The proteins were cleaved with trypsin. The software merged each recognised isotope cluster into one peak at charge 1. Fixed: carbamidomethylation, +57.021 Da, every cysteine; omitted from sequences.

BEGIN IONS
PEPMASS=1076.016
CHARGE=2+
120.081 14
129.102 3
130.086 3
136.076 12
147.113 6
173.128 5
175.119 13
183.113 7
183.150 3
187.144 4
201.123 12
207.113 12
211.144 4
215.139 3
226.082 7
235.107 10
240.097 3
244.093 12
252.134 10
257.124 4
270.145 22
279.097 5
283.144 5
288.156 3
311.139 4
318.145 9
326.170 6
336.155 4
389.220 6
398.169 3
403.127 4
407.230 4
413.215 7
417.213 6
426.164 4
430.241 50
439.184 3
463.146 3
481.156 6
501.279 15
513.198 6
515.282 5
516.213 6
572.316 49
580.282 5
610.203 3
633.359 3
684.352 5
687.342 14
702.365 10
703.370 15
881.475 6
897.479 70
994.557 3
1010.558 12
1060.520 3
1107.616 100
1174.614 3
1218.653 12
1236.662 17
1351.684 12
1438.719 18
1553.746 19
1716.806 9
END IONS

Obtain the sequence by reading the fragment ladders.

Precursor: m/z 1076.016; charge: 2+; neutral mass: 2150.017 Da.

y ions: C-terminus first, starting mass water plus a proton (19.018):
y1 175.119: +156.101 = R
y(n) 430.241: +255.122 = an unresolved gap
y(n) 501.279: +71.038 = A
y(n) 572.316: +71.037 = A
y(n) 687.342: +115.026 = D
y(n) 897.479: +210.137 = possibly L/I + P (order not shown)
y(n) 1010.558: +113.079 = L/I
y(n) 1107.616: +97.058 = P
y(n) 1236.662: +129.046 = E
y(n) 1351.684: +115.022 = D
y(n) 1438.719: +87.035 = S
y(n) 1553.746: +115.027 = D
y(n) 1716.806: +163.060 = Y
Step from the final y ion to the whole peptide (MH+): 434.22 = an unresolved gap

b series, N-terminal end first, starting from the mass of a proton (1.007):
b2 201.123: +200.116 = possibly L/I + S, or T + V (order not shown)
b3 288.156: +87.033 = S

Joining the ladders at b 288.156 and y 1716.806: 147.07 = F

These singly charged ions give only part of the sequence: <200.116>SFYDSDEPL<210.137>DAA<255.122>R. Mass does not tell L from I, so L stands for either.

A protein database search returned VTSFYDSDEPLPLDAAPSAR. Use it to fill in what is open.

Gap 200.116 -> VT (200.116)
Gap 210.137 -> PL (210.137)
Gap 255.122 -> PSA (255.122)
Its calculated mass is 2150.017 Da, and the precursor gives 2150.017.

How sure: 99%
Ions assigned: 175.12 y1, 430.24 y4, 501.28 y5, 572.32 y6, 687.34 y7, 897.48 y9, 1010.56 y10, 1107.62 y11, 1236.66 y12, 1351.68 y13, 1438.72 y14, 1553.75 y15, 1716.81 y16, 201.12 b2, 288.16 b3, 413.22 y4-17, 1218.65 y12-18, 183.11 b2-18, 270.15 b3-18, 417.21 b4-18, 580.28 b5-18, 173.13 a2, 183.15 internal-PL-28, 207.11 internal-SF-28, 211.14 internal-PL, 235.11 internal-SF, 279.10 internal-YD, 283.14 internal-FY-28, 311.14 internal-FY, 318.15 internal-TSF-18, 326.17 internal-PLD, 336.16 internal-TSF, 398.17 internal-SFY, 426.16 internal-FYD, 481.16 internal-YDSD, 513.20 internal-SFYD, 120.08 immonium F, 136.08 immonium Y